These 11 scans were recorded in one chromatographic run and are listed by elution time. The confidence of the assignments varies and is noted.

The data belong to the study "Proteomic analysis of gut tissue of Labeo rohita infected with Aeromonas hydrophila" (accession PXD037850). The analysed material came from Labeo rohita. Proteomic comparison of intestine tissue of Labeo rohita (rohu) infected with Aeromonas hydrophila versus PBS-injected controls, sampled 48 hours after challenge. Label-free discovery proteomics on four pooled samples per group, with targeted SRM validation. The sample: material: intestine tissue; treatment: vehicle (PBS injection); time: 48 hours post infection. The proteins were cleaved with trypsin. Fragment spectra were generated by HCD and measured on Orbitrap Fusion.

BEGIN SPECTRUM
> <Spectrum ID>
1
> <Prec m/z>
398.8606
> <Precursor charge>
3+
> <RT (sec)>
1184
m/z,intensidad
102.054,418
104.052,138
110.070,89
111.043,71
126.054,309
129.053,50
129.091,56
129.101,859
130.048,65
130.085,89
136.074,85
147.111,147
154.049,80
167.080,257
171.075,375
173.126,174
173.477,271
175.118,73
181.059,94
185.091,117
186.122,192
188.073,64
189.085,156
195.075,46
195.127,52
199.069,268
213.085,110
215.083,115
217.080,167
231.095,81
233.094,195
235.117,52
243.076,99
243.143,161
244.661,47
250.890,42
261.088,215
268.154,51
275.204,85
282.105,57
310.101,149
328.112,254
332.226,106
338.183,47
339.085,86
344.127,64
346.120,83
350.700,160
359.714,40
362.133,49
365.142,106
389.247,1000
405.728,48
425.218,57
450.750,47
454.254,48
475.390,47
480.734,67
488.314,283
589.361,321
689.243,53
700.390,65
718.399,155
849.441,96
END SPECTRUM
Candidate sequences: {"ESEMETVGGKK": 0.99}
Bond coverage: 9 of 10
Peak annotations:
y4 389.247
y1-H2O 129.101
a1 102.054
y6 589.361
y5 488.314
b2-H2O 199.069
b3-H2O 328.112
int(EM) 261.088
int(EM-CO) 233.094
int(GK) 186.122
b2 217.080
int(GGK) 243.143
y7-H2O^2+ 350.700
a2 189.085
y7 718.399
y1 147.111
imm(M) 104.052
int(ET-H2O) 213.085
y3 332.226
int(EM-H2O) 243.076
y8 849.441
y1-NH3 130.085
y2 275.204
b3 346.120
int(ET) 231.095
y7-H2O 700.390
int(MET-H2O) 344.127
b6-H2O 689.243
y4^2+ 195.127
int(MET) 362.133
y5^2+ 244.661

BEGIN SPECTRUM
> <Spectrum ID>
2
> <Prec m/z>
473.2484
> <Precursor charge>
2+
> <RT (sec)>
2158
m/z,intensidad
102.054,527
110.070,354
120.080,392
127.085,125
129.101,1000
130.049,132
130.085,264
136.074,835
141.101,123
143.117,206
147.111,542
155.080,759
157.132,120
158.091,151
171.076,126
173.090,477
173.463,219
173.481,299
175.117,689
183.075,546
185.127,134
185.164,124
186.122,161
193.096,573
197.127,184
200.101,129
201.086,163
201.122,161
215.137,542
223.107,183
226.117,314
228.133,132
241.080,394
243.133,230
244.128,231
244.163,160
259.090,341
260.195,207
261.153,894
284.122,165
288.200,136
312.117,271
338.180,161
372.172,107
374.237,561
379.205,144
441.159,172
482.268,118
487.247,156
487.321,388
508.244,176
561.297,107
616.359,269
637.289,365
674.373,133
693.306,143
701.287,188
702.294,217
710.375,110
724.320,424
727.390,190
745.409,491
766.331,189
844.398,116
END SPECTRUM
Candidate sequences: {"EAEELLNK": 0.99}
Bond coverage: 6 of 7
Peak annotations:
y1-H2O 129.101
y2 261.153
y3 374.237
b2-H2O 183.075
y1 147.111
a1 102.054
y6 745.409
a2 173.090
y4 487.321
b3-H2O 312.117
y5 616.359
y1-NH3 130.085
y2-NH3 244.128
y6-H2O 727.390
b4-H2O 441.159
b2 201.086
y4^2+ 244.163
int(EEL) 372.172

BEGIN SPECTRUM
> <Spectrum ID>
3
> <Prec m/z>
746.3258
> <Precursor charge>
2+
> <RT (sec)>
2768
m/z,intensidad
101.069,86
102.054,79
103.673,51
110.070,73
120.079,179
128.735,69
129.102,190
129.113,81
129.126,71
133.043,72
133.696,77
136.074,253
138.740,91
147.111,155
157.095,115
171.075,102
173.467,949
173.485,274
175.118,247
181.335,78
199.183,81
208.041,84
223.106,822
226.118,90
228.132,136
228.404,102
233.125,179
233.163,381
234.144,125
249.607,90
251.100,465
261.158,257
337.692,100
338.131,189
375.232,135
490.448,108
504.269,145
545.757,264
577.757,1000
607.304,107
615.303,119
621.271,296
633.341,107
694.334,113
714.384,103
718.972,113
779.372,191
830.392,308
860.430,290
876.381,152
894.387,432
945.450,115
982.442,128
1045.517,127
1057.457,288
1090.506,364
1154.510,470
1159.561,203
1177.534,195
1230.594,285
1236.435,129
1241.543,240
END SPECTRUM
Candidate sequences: {"SYSPYDM[Oxidation]QESIR": 0.99}
Bond coverage: 8 of 11
Peak annotations:
y9^2+ 577.757
a2 223.106
y9 1154.510
b2 251.100
y7 894.387
y9-CH4SO 1090.506
y7-CH4SO 830.392
y10^2+ 621.271
y8 1057.457
y9-CH4SO^2+ 545.757
imm(Y) 136.074
y1 175.118
y10 1241.543
y10-CH4SO 1177.534
y6 779.372
b3 338.131
y7-H2O 876.381
y4 504.269
y3 375.232
y5-NH3 615.303
imm(Q) 101.069
imm(R) 129.113
imm(E) 102.054

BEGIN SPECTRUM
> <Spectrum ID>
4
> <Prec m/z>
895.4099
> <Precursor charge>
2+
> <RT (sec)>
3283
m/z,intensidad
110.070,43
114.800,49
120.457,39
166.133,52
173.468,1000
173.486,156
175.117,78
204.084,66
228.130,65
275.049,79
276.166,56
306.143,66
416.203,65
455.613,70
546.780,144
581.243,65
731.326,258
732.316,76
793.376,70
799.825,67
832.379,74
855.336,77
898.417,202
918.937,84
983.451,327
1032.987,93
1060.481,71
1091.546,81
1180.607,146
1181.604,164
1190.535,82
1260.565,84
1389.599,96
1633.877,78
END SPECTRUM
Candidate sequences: {"ELSAEAEDLTPQDDTR": 0.90}
Bond coverage: 7 of 15
Peak annotations:
y6 731.326
y12 1389.599
y11 1260.565
y1 175.117
y7 832.379
y9 1060.481
y2 276.166

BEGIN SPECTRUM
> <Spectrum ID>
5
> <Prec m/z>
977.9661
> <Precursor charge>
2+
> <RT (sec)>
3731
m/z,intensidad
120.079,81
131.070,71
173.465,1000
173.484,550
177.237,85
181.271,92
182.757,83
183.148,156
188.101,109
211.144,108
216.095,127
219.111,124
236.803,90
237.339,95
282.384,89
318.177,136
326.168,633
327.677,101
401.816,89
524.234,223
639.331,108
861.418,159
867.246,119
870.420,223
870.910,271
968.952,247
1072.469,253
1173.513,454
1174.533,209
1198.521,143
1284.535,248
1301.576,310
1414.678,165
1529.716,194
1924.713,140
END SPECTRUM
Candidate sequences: {"QSPIDIQTSGSSYDESLK": 0.90}
Bond coverage: 6 of 17
Peak annotations:
int(PID) 326.168
y11 1173.513
y12 1301.576
y10 1072.469
y12-NH3 1284.535
prec-H2O^2+ 968.952
y16^2+ 870.420
b5-NH3 524.234
y14 1529.716
y13 1414.678
y16-H2O^2+ 861.418
b2 216.095
a2 188.101

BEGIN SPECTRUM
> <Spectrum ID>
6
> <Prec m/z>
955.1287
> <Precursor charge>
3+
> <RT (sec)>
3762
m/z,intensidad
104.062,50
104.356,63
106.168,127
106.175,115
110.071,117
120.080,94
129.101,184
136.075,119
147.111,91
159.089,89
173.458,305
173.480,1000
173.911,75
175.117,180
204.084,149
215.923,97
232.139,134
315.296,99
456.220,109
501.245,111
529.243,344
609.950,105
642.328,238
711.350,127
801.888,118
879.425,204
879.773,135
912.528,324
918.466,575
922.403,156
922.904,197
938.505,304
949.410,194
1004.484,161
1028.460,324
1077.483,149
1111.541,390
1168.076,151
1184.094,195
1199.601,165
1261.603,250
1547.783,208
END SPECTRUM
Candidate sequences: {"VEYHIVDGDPHNLLAIKDDEATGEGR": 0.90}
Bond coverage: 8 of 25
Peak annotations:
y17^2+ 918.466
y21^2+ 1111.541
b4 529.243
b9 1028.460
y12 1261.603
b5 642.328
y1 175.117
y19^2+ 1004.484
y22^2+ 1168.076
y10 1077.483
y2 232.139
imm(Y) 136.075
b14^2+ 801.888
imm(H) 110.071
y5-H2O 501.245

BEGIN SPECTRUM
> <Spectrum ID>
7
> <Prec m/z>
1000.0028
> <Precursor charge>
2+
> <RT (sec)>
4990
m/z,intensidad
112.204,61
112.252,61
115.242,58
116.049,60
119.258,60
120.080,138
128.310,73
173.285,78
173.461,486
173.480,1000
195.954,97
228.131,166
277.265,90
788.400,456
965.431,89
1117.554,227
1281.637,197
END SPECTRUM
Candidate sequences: {"NLSYQLYSEIPASVQMR": 0.60}
Peak annotations:
y7 788.400
y10 1117.554
b2 228.131

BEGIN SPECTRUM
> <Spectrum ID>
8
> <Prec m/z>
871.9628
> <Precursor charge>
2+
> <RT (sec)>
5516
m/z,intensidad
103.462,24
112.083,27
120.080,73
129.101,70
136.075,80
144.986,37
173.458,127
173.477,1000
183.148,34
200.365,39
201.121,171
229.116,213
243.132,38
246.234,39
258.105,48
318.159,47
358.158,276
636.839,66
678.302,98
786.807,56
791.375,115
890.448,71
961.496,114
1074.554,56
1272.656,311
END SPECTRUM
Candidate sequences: {"DLELPTIAVIGDQSSGK": 0.90}
Bond coverage: 8 of 16
Peak annotations:
y13 1272.656
b3 358.158
b2 229.116
a2 201.121
y8 791.375
y10 961.496
y7 678.302
y9 890.448
y1-H2O 129.101
y13^2+ 636.839
y11 1074.554
int(LE) 243.132

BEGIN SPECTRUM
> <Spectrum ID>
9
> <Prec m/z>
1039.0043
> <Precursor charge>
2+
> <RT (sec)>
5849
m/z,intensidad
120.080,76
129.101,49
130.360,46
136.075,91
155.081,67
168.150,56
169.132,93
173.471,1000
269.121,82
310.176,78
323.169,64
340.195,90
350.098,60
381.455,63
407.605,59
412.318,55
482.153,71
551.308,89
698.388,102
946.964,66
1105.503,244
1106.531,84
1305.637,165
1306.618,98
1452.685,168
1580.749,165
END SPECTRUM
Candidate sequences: {"NGPVEGAFTVYEDFLQYK": 0.90}
Bond coverage: 8 of 17
Peak annotations:
y8 1105.503
y11 1452.685
y10 1305.637
y13 1580.749
y5 698.388
imm(Y) 136.075
y4 551.308
b3 269.121
y2 310.176
imm(F) 120.080
y1-H2O 129.101

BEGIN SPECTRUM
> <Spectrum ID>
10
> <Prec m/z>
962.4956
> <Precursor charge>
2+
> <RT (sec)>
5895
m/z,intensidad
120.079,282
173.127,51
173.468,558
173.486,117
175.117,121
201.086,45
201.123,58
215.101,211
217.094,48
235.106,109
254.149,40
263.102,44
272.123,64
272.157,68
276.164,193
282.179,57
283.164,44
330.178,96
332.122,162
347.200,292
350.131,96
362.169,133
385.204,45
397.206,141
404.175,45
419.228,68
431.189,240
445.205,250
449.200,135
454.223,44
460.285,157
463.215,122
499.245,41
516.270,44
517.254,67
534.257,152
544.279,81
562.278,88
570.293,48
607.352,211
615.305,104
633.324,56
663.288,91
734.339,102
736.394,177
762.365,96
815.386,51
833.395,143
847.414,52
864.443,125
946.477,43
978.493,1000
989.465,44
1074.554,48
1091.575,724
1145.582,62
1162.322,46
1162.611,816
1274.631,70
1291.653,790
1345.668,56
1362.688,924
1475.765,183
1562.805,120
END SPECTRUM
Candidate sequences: {"VDFSLAEAINQEFLATR": 0.99}
Bond coverage: 15 of 16
Peak annotations:
y8 978.493
y12 1362.688
y10 1162.611
y11 1291.653
y9 1091.575
y3 347.200
imm(F) 120.079
b4-H2O 431.189
y5 607.352
b2 215.101
y2 276.164
y13 1475.765
y6 736.394
int(DFS-H2O) 332.122
y4 460.285
b8 833.395
b4 449.200
b3 362.169
y7 864.443
int(DFSL) 463.215
y1 175.117
y14 1562.805
int(FS) 235.106
b6-H2O 615.305
y3-NH3 330.178
b7 762.365
int(DFS) 350.131
b5 562.278
b5-H2O 544.279
y11-NH3 1274.631
int(FSLA) 419.228
int(SLA) 272.157
int(AEA) 272.123
y10-NH3 1145.582
int(SL) 201.123
b6 633.324
y12-NH3 1345.668
y7-NH3 847.414
int(SL-CO) 173.127
b8-H2O 815.386
y9-NH3 1074.554
int(FS-H2O) 217.094
int(LAEA) 385.204
int(AE) 201.086
int(DF) 263.102
b9 946.477
int(SLA-H2O) 254.149

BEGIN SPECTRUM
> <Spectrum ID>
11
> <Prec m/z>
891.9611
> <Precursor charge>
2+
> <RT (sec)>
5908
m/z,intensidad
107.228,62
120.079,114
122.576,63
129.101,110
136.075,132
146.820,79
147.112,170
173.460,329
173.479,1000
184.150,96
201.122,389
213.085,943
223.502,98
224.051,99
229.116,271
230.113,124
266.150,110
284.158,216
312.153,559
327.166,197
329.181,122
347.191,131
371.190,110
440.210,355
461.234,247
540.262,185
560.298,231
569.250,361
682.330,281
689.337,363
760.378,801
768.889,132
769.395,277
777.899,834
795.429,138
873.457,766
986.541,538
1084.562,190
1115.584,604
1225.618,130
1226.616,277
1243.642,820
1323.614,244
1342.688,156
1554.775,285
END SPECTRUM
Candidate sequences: {"DLPDVQELIAEVNAEK": 0.99}
Bond coverage: 11 of 15
Peak annotations:
int(PD) 213.085
y14^2+ 777.899
y11 1243.642
y7 760.378
y8 873.457
y10 1115.584
int(PDV) 312.153
y9 986.541
a2 201.122
y6 689.337
int(PDVQE) 569.250
int(PDVQ) 440.210
y14 1554.775
int(PDVQEL) 682.330
y11-NH3 1226.616
b2 229.116
y4 461.234
y5 560.298
b5 540.262
y1 147.112
y14-H2O^2+ 768.889
y3 347.191
y11-H2O 1225.618
y3-H2O 329.181
int(QEL) 371.190
y1-H2O 129.101